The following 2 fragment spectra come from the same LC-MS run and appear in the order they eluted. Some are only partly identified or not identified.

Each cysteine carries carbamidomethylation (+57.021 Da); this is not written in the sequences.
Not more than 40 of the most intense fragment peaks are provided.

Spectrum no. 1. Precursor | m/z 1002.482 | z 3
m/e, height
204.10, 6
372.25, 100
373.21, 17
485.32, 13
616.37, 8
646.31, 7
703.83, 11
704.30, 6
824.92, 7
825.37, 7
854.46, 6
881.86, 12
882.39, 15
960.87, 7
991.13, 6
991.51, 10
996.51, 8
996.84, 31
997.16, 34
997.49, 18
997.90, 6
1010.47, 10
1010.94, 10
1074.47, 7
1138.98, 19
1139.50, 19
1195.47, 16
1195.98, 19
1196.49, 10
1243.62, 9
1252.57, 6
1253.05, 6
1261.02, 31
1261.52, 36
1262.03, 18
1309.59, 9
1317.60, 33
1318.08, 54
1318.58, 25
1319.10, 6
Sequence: GRGGPPGQFHDNAN[+0.9840]GGQNGTVQEIMIPAGK
Confidence: likely, 80%
Also possible: GRGGPPGQFHDNANGGQN[+0.9840]GTVQEIMIPAGK (long shot, 5%)
Too few site-determining ions to place the modification firmly.
Assignments (best match):
  204.10 y2
  372.25 y4
  373.21 y4 isotope
  485.32 y5
  616.37 y6
  646.31 b13++
  703.83 b14++
  824.92 b17++
  854.46 b9
  881.86 b18++
  960.87 b20++
  991.51 b10
  996.84 parent-H2O+++
  1010.94 b21++
  1074.47 b22++
  1139.50 b23++
  1195.98 b24++
  1243.62 y12
  1261.52 b25++
  1318.08 b26++

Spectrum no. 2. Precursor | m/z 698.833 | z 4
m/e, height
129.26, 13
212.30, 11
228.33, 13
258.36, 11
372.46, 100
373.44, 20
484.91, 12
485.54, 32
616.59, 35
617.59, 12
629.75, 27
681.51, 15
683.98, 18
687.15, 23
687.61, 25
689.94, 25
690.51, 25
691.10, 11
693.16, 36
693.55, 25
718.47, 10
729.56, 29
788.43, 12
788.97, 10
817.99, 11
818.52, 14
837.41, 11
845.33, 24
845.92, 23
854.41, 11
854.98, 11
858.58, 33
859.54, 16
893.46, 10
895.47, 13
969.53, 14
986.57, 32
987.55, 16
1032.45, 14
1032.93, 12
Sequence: GGPPGQFHDNAN[+0.9840]GGQNGTVQEIMIPAGK
Confidence: toss-up, 50%
Also possible: GGPPGQFHDNANGGQN[+0.9840]GTVQEIMIPAGK (long shot, 25%); GGPPGQFHDN[+0.9840]ANGGQNGTVQEIMIPAGK (long shot, 5%)
Too few site-determining ions to place the modification firmly.
Assignments (best match):
  129.26 y1-H2O
  212.30 b3
  258.36 y3-NH3
  372.46 y4
  373.44 y4 isotope
  485.54 y5
  616.59 y6
  617.59 y6 isotope
  718.47 b15++ or y21+++
  729.56 y7
  854.41 b18++
  858.58 y8
  859.54 y8 isotope
  893.46 b9 or y18++
  986.57 y9
  987.55 y9 isotope
  1032.45 b21++

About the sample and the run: organism=Homo sapiens. The proteins underwent trypsin digestion. Note that the data were acquired on Orbitrap Fusion Lumos with HCD fragmentation. Fragment tolerance: 0.5 m/z.